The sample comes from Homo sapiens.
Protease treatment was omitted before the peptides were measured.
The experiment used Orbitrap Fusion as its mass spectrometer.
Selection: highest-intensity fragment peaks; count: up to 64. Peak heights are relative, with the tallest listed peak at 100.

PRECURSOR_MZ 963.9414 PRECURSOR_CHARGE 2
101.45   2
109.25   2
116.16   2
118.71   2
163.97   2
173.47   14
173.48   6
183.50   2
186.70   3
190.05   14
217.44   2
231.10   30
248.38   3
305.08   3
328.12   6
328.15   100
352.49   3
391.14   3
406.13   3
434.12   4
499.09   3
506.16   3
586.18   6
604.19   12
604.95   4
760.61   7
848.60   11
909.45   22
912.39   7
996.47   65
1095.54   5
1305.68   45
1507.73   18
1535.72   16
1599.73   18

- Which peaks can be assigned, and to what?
  190.05: b1
231.10: y2
305.08: b2
328.15: y3
406.13: a3
434.12: b3
604.19: b5-H2O
909.45: y8
996.47: y9
1095.54: y10
1305.68: y12
1535.72: b14-CH4SO
1599.73: b14

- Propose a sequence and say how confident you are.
  1) (ac)-M(ox)DETSPLVSPERAQPPD, 99%

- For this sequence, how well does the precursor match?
  Expected m/z 963.9411; deviation +0.3 ppm.

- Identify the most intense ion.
  Ion y3 is the peak at m/z 328.15: the last 3 residues (PPD), charge 1+.